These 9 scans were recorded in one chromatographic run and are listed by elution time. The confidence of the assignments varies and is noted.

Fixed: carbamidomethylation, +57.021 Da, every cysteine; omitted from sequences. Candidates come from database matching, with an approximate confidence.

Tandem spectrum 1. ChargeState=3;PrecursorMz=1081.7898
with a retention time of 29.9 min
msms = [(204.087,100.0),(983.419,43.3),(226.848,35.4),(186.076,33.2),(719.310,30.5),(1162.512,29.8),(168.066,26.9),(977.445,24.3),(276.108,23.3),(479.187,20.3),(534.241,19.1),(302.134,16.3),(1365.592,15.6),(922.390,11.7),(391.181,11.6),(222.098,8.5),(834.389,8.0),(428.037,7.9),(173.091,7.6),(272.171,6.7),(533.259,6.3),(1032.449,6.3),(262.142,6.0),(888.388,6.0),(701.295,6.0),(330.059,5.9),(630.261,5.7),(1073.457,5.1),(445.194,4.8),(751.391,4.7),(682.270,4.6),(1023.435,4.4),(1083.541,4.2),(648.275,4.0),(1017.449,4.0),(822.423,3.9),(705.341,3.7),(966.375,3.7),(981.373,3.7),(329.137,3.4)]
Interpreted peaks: none
Best candidate: unknown

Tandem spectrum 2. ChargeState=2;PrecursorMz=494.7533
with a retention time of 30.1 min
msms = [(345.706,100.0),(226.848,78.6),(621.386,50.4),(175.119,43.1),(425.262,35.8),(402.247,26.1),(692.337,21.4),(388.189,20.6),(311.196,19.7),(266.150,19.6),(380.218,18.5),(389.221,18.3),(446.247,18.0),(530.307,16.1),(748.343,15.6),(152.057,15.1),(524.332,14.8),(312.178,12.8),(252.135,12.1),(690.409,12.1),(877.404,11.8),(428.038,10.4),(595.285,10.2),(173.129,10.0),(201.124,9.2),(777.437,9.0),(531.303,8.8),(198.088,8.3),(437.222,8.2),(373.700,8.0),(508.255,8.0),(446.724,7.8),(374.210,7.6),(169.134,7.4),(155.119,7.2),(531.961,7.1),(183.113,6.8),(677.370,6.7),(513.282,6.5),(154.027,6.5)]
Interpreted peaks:
175.119  y1
425.262  y3
524.332  y4
621.386  y5
311.196  y5 2+
201.124  b2
690.409  y6-H3PO4
345.706  y6-H3PO4 2+
183.113  b2-H2O
173.129  a2
Best candidate: VTS[+79.9663]PVHLR
Est. probability: 0.30
Competing matches: VST[+79.9663]PVHLR (confidence 0.25); VS[+79.9663]TPVHLR (confidence 0.20)

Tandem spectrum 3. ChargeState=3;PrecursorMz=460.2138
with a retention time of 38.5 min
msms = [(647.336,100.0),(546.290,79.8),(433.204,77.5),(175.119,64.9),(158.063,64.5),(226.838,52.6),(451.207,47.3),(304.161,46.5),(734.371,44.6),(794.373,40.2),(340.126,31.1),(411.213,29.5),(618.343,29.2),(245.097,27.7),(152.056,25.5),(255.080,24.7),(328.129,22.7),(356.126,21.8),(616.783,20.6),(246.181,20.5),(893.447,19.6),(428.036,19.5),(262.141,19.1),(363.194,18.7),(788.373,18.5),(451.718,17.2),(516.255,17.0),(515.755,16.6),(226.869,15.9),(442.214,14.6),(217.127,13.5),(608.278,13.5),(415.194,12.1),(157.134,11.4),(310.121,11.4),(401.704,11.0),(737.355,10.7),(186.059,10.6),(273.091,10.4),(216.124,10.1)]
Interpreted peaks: none
Best candidate: no reliable match

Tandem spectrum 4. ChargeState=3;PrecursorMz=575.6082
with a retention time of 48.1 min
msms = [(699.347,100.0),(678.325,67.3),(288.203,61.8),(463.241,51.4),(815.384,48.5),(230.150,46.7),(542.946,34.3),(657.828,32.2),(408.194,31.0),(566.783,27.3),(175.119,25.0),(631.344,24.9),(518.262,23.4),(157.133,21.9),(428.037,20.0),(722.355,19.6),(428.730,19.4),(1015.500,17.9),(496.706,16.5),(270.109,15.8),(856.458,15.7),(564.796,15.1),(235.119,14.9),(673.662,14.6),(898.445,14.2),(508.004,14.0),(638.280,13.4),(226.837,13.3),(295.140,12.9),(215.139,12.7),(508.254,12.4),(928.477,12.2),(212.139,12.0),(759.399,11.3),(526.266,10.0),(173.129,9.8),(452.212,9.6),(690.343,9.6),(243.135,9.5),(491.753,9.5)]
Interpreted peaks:
175.119  y1
288.203  y2
678.325  y5
815.384  y6
408.194  y6 2+
1015.500  y8
508.254  y8 2+
564.796  y9 2+
657.828  y11 2+
230.150  b2
699.347  y12-H3PO4 2+
212.139  b2-H2O
542.946  precursor-H3PO4 3+
215.139  internal-EL-CO
243.135  internal-EL
Best candidate: TKT[+79.9663]GELSIHCTELR
Est. probability: 0.95
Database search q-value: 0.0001
Taxon: Escherichia coli
Order not shown by the fragments: T1-K2, G4-E5, S7-I8, C10-E12

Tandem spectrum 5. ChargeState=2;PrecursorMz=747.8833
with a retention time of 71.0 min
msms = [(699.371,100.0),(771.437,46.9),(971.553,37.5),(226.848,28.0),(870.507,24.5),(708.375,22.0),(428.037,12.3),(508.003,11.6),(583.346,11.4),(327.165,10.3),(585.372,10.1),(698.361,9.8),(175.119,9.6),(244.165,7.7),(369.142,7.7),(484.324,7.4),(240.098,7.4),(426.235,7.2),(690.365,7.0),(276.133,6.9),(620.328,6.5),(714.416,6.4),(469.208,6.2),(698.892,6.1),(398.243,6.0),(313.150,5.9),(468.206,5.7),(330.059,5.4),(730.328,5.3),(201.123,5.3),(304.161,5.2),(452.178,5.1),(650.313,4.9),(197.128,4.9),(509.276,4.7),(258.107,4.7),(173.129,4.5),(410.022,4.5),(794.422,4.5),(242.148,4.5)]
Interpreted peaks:
175.119  y1
484.324  y4
585.372  y5
714.416  y6
771.437  y7
870.507  y8
971.553  y9
201.123  b2
327.165  b4-H3PO4
426.235  b5-H3PO4
173.129  a2
698.892  precursor-H3PO4 2+
Best candidate: LSGS[+79.9663]VTVGETPVIR
Est. probability: 0.95
Competing matches: LS[+79.9663]GSVTVGETPVIR (confidence 0.05)
The peaks do not settle the modification site.
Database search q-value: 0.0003
Taxon: Escherichia coli
Order not shown by the fragments: L1-S2, G3-V5, P11-I13

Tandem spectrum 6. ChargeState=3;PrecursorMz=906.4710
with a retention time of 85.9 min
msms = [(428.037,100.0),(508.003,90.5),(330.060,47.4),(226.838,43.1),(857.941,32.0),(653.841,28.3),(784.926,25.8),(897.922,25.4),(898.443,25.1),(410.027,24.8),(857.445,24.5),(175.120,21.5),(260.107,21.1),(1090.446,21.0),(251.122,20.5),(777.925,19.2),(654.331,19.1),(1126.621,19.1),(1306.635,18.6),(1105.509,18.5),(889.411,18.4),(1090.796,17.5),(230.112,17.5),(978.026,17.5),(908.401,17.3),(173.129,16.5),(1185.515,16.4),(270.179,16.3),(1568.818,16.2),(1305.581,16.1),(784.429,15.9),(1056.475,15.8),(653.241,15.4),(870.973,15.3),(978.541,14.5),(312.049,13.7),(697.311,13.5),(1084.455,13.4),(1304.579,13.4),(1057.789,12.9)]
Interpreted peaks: none
Best candidate: no peptide assigned

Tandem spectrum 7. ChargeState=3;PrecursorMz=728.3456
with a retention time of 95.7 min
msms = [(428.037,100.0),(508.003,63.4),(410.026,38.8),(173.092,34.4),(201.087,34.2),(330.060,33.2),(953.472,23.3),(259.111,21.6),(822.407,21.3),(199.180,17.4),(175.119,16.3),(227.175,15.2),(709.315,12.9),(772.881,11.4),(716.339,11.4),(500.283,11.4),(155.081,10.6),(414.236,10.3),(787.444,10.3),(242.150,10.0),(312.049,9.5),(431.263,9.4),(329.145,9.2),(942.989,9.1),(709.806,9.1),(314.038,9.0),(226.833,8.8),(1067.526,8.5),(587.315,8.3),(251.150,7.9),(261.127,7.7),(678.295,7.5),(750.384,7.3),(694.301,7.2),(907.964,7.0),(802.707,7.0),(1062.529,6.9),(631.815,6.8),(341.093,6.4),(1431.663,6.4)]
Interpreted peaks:
431.263  y4
953.472  y8
1067.526  y9
201.087  b2
329.145  b4
414.236  y4-NH3
1431.663  y13-H3PO4
716.339  y13-H3PO4 2+
772.881  y14-H3PO4 2+
822.407  y15-H3PO4 2+
942.989  y18-H3PO4 2+
173.092  a2
242.150  internal-AGI
Best candidate: AEAGIVIS[+79.9663]ASHNPFYDNGIK
Est. probability: 0.50
Competing matches: AEAGIVISAS[+79.9663]HNPFYDNGIK (confidence 0.40)
The peaks do not settle the modification site.
Taxon: Escherichia coli

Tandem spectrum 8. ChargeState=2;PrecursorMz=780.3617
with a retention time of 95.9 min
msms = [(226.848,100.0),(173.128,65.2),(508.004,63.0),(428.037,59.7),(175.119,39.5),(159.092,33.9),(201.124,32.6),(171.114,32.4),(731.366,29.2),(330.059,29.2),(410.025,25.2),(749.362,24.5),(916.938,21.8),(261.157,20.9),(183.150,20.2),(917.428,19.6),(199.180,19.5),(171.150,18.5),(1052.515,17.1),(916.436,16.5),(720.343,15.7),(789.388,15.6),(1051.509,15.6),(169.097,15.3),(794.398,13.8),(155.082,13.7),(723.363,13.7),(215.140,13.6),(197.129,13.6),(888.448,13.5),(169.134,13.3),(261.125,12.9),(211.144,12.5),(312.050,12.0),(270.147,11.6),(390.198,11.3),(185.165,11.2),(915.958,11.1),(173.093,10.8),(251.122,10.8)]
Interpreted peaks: none
Best candidate: no reliable match

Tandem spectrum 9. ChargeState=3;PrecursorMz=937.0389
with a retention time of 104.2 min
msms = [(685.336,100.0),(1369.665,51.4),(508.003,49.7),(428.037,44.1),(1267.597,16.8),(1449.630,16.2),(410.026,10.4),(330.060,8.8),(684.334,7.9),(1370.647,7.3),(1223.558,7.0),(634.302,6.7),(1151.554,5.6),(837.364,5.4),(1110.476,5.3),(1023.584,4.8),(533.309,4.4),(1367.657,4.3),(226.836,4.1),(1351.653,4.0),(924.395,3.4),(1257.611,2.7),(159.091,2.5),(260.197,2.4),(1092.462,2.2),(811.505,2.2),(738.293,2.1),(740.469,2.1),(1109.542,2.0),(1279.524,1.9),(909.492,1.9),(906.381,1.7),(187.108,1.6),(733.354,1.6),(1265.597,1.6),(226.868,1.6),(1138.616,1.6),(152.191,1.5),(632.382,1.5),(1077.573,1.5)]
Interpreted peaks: none
Best candidate: not identified

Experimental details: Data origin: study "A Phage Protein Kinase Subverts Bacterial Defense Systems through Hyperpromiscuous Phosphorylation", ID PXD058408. Source species: Escherichia coli. The study asks how the T7 phage kinase (T7K, gene 0.7) counteracts bacterial defences, using phosphoproteomics of E. coli infected with wild-type T7 and kinase mutants, other phages, or carrying defence systems. The design includes uninfected controls, kinase knockout and catalytic-dead T7 mutants, time courses, and three biological replicates per infection state. Sample details: material: cells. The digesting enzyme was trypsin. Peptides were fragmented with HCD.